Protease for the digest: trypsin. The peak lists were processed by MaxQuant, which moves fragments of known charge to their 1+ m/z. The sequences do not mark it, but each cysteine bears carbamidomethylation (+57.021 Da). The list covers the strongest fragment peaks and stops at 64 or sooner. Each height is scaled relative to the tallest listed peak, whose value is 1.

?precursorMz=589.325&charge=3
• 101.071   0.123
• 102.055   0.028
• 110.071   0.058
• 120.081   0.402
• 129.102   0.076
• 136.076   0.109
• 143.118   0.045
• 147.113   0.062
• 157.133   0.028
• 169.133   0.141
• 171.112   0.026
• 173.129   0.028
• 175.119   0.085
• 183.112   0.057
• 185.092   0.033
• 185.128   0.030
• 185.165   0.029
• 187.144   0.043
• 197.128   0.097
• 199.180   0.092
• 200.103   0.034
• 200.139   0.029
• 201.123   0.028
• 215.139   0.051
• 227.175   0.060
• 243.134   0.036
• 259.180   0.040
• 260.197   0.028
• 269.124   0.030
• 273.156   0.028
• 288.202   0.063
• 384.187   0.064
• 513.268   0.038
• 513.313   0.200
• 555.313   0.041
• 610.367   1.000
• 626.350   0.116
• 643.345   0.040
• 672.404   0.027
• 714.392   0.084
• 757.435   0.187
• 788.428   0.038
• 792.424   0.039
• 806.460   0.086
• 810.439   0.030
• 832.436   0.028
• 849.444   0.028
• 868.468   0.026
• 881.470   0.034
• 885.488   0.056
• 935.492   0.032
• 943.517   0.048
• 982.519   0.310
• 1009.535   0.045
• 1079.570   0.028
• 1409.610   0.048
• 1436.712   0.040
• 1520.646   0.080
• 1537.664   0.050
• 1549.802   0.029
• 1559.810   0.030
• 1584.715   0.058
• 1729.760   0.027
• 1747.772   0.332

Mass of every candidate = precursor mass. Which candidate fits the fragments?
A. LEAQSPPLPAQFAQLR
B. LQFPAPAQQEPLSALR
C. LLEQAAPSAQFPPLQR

Final answer: C, LLEQAAPSAQFPPLQR.

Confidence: confident, 99%
Peak labels: 610.367 = y5, 120.081 = imm F, 513.313 = y4, 757.435 = y6, 101.071 = imm Q, 626.350 = b6, 199.180 = a2, 175.119 = y1, 384.187 = int PSAQ, 227.175 = b2, 885.488 = y7, 215.139 = int LE-CO, 1009.535 = b10, 555.313 = b5, 792.424 = b8-H2O, 243.134 = int LE, 200.103 = int QA, 881.470 = b9, 185.092 = int PS, 810.439 = b8, 102.055 = imm E, 868.468 = y7-NH3